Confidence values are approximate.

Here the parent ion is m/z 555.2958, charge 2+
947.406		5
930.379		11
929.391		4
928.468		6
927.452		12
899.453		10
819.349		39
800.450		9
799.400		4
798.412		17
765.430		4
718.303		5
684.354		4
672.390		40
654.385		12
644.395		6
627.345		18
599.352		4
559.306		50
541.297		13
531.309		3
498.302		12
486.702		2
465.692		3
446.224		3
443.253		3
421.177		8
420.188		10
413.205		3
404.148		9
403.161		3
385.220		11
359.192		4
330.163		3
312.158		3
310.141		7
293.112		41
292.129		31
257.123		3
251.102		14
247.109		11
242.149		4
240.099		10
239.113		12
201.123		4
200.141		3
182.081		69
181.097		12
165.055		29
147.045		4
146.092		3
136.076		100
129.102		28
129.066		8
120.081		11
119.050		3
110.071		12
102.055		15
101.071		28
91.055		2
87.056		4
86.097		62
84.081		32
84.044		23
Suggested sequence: KTESLIQQY [0.99]
Modifications: none; Monoisotopic mass: 1108.5764 Da; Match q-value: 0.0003; Protein: Microtubule-actin cross-linking factor 1, isoforms 6/7 (MACF1, O94854); Species: Homo sapiens
Assignments: 84.04 Imm-E-H2O, 84.08 Imm-K-NH3, 86.10 Imm-L/I, 101.07 Imm-Q, 102.06 Imm-E, 136.08 Imm-Y, 182.08 y1, 201.12 int(SL), 242.15 int(IQ), 257.12 int(QQ), 292.13 y2-H2O, 293.11 y2-NH3, 310.14 y2, 330.16 int(ESL), 359.19 b3, 420.19 y3-H2O, 421.18 y3-NH3, 443.25 int(ESLI), 446.22 b4, 541.30 b5-H2O, 559.31 b5, 644.40 a6, 654.39 b6-H2O, 672.39 b6, 800.45 b7

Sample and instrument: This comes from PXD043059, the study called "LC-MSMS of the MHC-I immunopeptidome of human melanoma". The sample was obtained from Homo sapiens. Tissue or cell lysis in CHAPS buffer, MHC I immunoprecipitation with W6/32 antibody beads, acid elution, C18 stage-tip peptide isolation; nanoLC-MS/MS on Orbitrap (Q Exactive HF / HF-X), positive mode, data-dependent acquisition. Recorded for this sample: extract: MHC class I immunoprecipitated peptides. A protease was not used on the sample before the peptides were measured.